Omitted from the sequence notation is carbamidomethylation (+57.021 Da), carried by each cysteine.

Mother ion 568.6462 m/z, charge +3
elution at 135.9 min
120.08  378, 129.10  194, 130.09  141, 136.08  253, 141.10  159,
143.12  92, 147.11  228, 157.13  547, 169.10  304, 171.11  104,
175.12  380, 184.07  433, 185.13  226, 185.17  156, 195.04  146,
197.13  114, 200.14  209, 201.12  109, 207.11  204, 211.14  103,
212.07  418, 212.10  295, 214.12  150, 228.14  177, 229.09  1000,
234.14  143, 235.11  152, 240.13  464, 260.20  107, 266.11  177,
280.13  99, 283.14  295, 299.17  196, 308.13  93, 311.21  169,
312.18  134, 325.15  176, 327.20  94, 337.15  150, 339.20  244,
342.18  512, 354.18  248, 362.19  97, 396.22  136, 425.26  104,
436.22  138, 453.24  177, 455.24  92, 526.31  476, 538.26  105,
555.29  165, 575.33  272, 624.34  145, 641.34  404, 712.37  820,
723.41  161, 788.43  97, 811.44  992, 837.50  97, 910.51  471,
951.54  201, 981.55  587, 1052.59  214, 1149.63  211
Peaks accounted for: 141.10 (int(PA-CO)); 143.12 (int(AV-CO)); 169.10 (int(PA)); 171.11 (int(AV)); 175.12 (y1); 200.14 (int(NL-CO)); 212.07 (b2-NH3); 212.10 (int(NP)); 214.12 (int(VN)); 228.14 (int(NL)); 229.09 (b2); 240.13 (int(PAA)); 283.14 (int(NPA)); 312.18 (y2); 325.15 (b3-NH3); 327.20 (int(NLV)); 339.20 (int(PAAV)); 342.18 (b3); 354.18 (int(NPAA)); 425.26 (y3); 526.31 (y4); 538.26 (b5-NH3); 555.29 (b5); 575.33 (y11^2); 641.34 (y5); 712.37 (y6); 811.44 (y7); 910.51 (y8); 981.55 (y9); 1052.59 (y10); 1149.63 (y11)
Best hit: NNLVNPAAVVADTLHR
Conf.: high, 99%
Other possibilities: none found
Mods: none
Molecular formula: C73H122N24O23
Matched intensity: 64%
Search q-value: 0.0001
Precursor neutral mass: 1702.917 Da
Stretches of unproven order: V4-N5

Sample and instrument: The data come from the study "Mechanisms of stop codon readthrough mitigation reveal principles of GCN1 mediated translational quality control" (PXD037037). Species listed for the study: Caenorhabditis elegans and Homo sapiens. Proteolytic enzyme: trypsin. Fragmentation by HCD; spectra measured on Q Exactive HF.